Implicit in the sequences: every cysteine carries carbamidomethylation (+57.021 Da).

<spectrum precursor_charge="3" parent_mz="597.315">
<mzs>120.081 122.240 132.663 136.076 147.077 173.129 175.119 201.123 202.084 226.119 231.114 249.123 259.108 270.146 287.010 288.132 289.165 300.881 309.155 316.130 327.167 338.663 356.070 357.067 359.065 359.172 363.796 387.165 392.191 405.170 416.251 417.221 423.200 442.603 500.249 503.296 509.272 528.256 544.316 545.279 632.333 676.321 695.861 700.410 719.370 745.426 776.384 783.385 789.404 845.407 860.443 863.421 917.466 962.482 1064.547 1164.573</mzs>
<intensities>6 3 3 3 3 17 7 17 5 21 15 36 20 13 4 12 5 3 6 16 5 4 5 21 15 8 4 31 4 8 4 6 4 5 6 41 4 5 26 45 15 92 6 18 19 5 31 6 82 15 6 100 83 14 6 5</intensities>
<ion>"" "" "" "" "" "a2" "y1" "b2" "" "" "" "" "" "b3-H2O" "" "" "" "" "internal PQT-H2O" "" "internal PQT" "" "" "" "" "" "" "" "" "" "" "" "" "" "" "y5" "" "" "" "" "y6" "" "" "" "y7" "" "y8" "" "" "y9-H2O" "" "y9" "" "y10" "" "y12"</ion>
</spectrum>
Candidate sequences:
- VTSLPQTTVSGSEGASIR | 99%
Molecular formula: C74H128N22O29; Matched intensity: 32%; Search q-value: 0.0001; Observed mass: 1788.923 Da; Stretches of unproven order: V1-T2, S3-Q6, G14-I17

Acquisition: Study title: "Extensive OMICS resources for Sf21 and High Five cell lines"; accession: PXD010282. Organisms in this study: Spodoptera frugiperda and Trichoplusia ni. Recorded for this sample: strain: High Five; material: cells; extract: tryptic peptides, high pH reversed-phase prefractionated; method: MaxQuant Andromeda peak list, HCD FTMS. enzyme=trypsin. The peak lists were processed by MaxQuant, which moves fragments of known charge to their 1+ m/z.